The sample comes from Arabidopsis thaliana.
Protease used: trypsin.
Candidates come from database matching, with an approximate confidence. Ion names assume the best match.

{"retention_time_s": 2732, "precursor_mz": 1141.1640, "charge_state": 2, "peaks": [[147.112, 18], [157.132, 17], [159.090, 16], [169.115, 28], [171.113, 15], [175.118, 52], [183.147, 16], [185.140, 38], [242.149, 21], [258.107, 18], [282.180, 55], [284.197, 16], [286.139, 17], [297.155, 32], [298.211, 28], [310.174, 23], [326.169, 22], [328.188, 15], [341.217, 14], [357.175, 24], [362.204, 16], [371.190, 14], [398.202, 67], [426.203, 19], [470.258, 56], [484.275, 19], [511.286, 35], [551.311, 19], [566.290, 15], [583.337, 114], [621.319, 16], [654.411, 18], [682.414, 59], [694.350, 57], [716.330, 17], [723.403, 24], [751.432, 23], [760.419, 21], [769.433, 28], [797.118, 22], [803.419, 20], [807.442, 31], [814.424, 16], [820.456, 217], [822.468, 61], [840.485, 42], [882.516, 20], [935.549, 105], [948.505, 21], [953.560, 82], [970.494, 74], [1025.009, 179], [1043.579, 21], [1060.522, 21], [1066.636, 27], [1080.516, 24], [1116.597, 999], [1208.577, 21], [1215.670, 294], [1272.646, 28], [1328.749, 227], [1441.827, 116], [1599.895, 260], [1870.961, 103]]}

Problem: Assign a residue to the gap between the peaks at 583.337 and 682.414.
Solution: The step is 99.077; valine (V) has residue mass 99.068 and matches it.

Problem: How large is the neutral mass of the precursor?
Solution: The m/z less the proton mass (1.00728), all multiplied by 2, is 2280.313 Da.

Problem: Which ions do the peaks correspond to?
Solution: 147.11 (y1) | 310.17 (y2) | 551.31 (y4) | 723.40 (y6) | 820.46 (y7) | 948.51 (y8) | 1116.60 (y10) | 1215.67 (y11) | 1328.75 (y12) | 1441.83 (y13) | 1599.90 (y15) | 298.21 (b3) | 583.34 (b6) | 682.41 (b7) | 840.49 (b9) | 953.56 (b10) | 1066.64 (b11) | 803.42 (y7-NH3) | 822.47 (b9-H2O) | 935.55 (b10-H2O) | 157.13 (a2) | 654.41 (a7) | 171.11 (int. AV) | 242.15 (int. QI) | 286.14 (int. VDA) | 297.16 (int. PAQ) | 398.20 (int. AQPT) | 511.29 (int. PTAQI) | 566.29 (int. PAQPTA)

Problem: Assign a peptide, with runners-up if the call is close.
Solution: ALLVDAVGTLLVPAQPTAQIYK (99%)

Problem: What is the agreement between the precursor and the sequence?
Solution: The computed m/z is 1141.1619; the error is therefore +1.8 ppm.